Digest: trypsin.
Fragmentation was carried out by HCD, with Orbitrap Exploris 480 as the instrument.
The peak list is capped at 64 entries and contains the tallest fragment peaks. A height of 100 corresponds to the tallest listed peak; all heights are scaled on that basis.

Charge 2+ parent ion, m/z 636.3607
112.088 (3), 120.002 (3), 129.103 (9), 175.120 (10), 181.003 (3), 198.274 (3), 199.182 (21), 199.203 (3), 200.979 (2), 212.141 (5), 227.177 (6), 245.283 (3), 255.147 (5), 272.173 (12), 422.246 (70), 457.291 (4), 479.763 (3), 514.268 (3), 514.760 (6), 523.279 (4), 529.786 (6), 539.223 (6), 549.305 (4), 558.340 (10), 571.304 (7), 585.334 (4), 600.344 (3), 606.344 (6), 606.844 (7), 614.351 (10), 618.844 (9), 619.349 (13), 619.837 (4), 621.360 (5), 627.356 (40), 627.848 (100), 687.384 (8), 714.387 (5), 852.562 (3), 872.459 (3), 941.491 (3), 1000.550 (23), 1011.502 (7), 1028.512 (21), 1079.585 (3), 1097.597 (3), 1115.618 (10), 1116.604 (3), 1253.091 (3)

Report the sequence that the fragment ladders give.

The precursor at m/z 636.3607 with charge 2+ has a neutral mass of 1270.707 Da.

With water plus a proton (19.018) as the starting point, the y ladder from the C-terminus reads:
y1 175.120: +156.102 = R
y2 272.173: +97.053 = P
y4 457.291: +185.118 = a gap that fits G + K (order open)
y5 558.340: +101.049 = T
y6 687.384: +129.044 = E
Subtract the last y ion from the whole peptide (MH+): 584.33 = an unread stretch

Beginning at a proton (1.007), read the b ions from the N-terminus:
b2 227.177: +226.170 = tentatively L/I + L/I
b(n) 585.334: +358.157 = an unread stretch
b(n) 714.387: +129.053 = E
b(n) 872.459: +158.072 = a gap that fits A + S, or G + T (order open)
b(n) 1000.550: +128.091 = K
b(n) 1097.597: +97.047 = P
From the last b ion up to MH+ less water: 156.11 = R

From b 872.459, y 457.291 and the neutral mass: 57.03 = G

These steps get as far as [226.170 Da][358.157 Da]ETGKPR, leaving the gaps open.

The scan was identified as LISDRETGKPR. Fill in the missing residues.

The gap of 226.170 is LI, calculated 226.168.
The gap of 358.157 is SDR, calculated 358.160.
Calculated mass 1270.699 Da; observed 1270.707 Da.

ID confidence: 99%
Annotated peaks:
175.120 y1
272.173 y2
457.291 y4
558.340 y5
687.384 y6
422.246 y7^2
479.763 y8^2
523.279 y9^2
227.177 b2
585.334 b5
714.387 b6
872.459 b8
1000.550 b9
1097.597 b10
549.305 b10^2
255.147 y2-17
941.491 y8-17
1028.512 y9-17
514.268 y9-18^2
514.760 y9-17^2
571.304 y10-17^2
1079.585 b10-18
199.182 a2
627.356 parent-18^2
627.848 parent-17^2
112.088 immonium R-17